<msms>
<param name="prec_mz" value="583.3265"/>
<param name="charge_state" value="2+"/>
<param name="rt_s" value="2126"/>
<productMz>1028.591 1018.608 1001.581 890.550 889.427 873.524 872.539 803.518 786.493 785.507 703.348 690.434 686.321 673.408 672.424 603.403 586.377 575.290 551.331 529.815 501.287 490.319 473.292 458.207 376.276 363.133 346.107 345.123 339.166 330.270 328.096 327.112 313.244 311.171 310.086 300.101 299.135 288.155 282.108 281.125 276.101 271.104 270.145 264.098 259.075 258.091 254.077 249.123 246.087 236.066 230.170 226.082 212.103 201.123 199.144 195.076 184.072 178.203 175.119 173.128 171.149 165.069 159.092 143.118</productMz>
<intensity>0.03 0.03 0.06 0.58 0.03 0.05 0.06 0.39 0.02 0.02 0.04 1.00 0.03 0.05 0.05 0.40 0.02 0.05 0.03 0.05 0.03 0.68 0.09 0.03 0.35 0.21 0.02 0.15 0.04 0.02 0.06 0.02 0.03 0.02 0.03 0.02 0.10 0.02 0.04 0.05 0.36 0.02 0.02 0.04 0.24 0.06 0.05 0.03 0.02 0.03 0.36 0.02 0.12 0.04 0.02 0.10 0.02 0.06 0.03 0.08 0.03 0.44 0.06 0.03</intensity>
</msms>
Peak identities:
- 376.276: y1
- 490.319: y2
- 603.403: y3
- 690.434: y4
- 803.518: y5
- 890.550: y6
- 1018.608: y7
- 276.101: b2
- 363.133: b3
- 473.292: y2-NH3
- 586.377: y3-NH3
- 672.424: y4-H2O
- 673.408: y4-NH3
- 785.507: y5-H2O
- 786.493: y5-NH3
- 872.539: y6-H2O
- 873.524: y6-NH3
- 1001.581: y7-NH3
- 212.103: b2-CH4SO
- 258.091: b2-H2O
- 259.075: b2-NH3
- 299.135: b3-CH4SO
- 345.123: b3-H2O
- 346.107: b3-NH3
- 458.207: b4-H2O
- 551.331: parent-CH4SO++
- 173.128: internal SL-CO
- 201.123: internal SL
- 270.145: internal SLS-H2O
- 288.155: internal SLS
- 230.170: tag ion
Proposed peptide: M(+15.99)QSLSLNK(+229.16)
Est. probability: 99%
Mods: oxidation on M1 and a TMT 6/10/11-plex tag on K8
Chemical formula: C46[13C]4H89N12[15N]O16S
Protein match: 28 kDa heat- and acid-stable phosphoprotein (Pdap1, Q3UHX2)
Position in protein: 174-181
Precursor neutral mass: 1164.638 Da

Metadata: The sample material stems from Mus musculus. The sample: run type: fraction series; material: liver; genotype: Hlcs floxed; time: 24 h fasted; tmt mix: eGFP-injected control and iCre-injected Hlcs liver knockout; fraction: 17. Enzyme: trypsin. Acquired on Orbitrap Fusion Lumos with HCD.